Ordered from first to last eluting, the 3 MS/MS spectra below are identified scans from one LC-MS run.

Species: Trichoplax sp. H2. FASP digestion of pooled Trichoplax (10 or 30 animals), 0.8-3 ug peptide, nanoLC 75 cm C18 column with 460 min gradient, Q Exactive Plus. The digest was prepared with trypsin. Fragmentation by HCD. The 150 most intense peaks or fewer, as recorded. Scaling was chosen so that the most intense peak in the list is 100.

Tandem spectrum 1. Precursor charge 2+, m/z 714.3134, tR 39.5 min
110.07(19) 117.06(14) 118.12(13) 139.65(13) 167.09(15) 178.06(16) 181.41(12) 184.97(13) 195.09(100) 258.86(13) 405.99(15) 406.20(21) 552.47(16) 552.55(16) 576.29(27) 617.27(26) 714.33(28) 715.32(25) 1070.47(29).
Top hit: GHYNHQDWSQR
Conf.: 90%
Peak identities:
y4: 576.29
y8: 1070.47
y9^2: 617.27
b2: 195.09
a2: 167.09
H immonium: 110.07

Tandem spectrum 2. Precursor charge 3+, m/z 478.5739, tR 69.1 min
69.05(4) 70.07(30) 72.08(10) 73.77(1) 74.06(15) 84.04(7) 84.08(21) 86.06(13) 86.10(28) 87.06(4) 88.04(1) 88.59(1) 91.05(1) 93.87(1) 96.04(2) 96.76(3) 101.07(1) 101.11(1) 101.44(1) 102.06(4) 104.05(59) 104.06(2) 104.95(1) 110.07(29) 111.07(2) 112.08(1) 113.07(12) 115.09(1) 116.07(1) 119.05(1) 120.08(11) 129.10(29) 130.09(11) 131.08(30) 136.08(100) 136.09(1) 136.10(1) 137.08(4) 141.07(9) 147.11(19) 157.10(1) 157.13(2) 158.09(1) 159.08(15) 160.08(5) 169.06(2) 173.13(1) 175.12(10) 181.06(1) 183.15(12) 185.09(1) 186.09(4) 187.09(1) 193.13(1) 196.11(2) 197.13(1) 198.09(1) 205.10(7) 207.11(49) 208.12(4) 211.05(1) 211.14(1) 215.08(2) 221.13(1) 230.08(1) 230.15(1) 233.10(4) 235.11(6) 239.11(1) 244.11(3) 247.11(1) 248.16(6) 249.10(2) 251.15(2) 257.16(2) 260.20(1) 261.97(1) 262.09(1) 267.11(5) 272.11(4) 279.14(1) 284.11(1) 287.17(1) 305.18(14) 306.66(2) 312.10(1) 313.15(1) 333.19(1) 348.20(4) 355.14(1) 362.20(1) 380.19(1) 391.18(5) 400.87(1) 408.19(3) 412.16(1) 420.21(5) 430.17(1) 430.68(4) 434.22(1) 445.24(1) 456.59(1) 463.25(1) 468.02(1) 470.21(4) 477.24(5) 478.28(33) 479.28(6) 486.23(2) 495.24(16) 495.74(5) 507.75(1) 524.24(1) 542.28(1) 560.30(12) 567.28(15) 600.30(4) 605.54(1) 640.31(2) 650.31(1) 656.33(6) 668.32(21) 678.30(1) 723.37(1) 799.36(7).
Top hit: AYPIHEYPTNTK
Conf.: 99%
Peak identities:
y1: 147.11
y1^2: 74.06
y2: 248.16
y3: 362.20
y4: 463.25
y5: 560.30
y6: 723.37
y8^2: 495.24
y10^2: 600.30
b2: 235.11
b4: 445.24
b8^2: 486.23
y1-H2O: 129.10
y1-NH3: 130.09
y2-H2O: 230.15
y2-NH3^2: 116.07
a2: 207.11
internal-PI-CO: 183.15
internal-PI: 211.14
internal-HE-CO: 239.11
internal-HE-H2O: 249.10
internal-IH: 251.15
internal-HE: 267.11
internal-PTN: 313.15
internal-PIH: 348.20
internal-IHE: 380.19
internal-HEY-H2O: 412.16
internal-HEY: 430.17
internal-PIHE: 477.24
internal-PIHEY: 640.31
P immonium: 70.07
E-H2O immonium: 84.04
K-NH3 immonium: 84.08
L/I immonium: 86.10
N immonium: 87.06
K immonium: 101.11
E immonium: 102.06
H immonium: 110.07
Y immonium: 136.08
H immonium M+1: 111.07
Y immonium M+1: 137.08
a2 M+1: 208.12
y8^2 M+1: 495.74
Probably mixed in: GTMTFDGTK, 2+, precursor 479.22. Ions: b2 159.08, y3 305.18, y4 420.21, y5 567.28, y6 668.32, y7 799.36

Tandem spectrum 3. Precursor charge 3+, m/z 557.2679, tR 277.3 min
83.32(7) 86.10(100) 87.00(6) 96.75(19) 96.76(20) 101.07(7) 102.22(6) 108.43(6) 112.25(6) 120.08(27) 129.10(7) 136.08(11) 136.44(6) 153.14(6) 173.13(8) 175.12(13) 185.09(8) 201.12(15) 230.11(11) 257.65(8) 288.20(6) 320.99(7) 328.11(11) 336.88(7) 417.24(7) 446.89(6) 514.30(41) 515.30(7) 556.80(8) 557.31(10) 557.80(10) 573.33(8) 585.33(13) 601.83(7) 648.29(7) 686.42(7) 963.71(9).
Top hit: FAMDGYSEALAPELR
Conf.: 90%
Peak identities:
y1: 175.12
y2: 288.20
y3: 417.24
y4: 514.30
y4^2: 257.65
y5: 585.33
L/I immonium: 86.10
F immonium: 120.08
Y immonium: 136.08
y4 M+1: 515.30